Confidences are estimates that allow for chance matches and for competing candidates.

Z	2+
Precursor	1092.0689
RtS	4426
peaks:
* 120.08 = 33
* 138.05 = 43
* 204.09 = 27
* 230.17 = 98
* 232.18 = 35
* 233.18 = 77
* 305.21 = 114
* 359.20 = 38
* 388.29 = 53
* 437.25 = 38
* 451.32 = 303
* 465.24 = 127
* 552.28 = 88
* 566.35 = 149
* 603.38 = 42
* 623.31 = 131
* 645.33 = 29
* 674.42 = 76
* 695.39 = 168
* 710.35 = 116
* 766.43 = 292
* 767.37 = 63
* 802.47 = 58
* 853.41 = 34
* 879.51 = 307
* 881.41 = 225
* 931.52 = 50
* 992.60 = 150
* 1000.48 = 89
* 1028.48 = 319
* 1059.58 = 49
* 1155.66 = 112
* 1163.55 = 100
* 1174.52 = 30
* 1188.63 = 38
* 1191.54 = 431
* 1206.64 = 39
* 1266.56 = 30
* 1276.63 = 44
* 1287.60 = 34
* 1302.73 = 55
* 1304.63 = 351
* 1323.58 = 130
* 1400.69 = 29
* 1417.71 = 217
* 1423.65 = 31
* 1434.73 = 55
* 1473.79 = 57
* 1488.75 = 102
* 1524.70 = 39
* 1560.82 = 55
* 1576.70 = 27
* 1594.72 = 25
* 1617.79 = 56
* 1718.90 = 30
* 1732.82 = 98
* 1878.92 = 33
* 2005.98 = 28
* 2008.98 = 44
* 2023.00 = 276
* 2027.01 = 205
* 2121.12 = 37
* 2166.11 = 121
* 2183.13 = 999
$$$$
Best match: (tmtpro)-C(cam)SASGNFYILAEDK(tmtpro), 99%
Modifications: a TMTpro tag on the N-terminus, carbamidomethylation on C1 and a TMTpro tag on K14
Molecular formula: C84[13C]14H153N19[15N]4O30S
Mass error: +0.3 ppm
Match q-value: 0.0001
Precursor neutral mass: 2182.123 Da
Order not fixed by the main ion series: none
Labelled peaks: 451.32 y1, 566.35 y2, 695.39 y3, 766.43 y4, 879.51 y5, 992.60 y6, 1155.66 y7, 1302.73 y8, 1473.79 y10, 1560.82 y11, 1718.90 y13, 465.24 b1, 552.28 b2, 623.31 b3, 710.35 b4, 767.37 b5, 881.41 b6, 1028.48 b7, 1191.54 b8, 1304.63 b9, 1417.71 b10, 1488.75 b11, 1617.79 b12, 1732.82 b13, 1174.52 b8-NH3, 1287.60 b9-NH3, 1400.69 b10-NH3, 437.25 a1, 853.41 a6, 1000.48 a7, 1163.55 a8, 1276.63 a9, 2183.13 parent, 120.08 imm F, 305.21 tag ion

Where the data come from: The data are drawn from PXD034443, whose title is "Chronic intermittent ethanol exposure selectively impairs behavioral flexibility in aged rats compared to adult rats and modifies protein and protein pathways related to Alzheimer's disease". Species sampled: Rattus norvegicus. Sample conditions: material: hippocampus; time: aged (70 weeks old at start); tmt mix: ethanol gavage and water gavage rats; fraction: 3. Proteins were proteolysed with trypsin. Analysis was carried out on Q Exactive HF.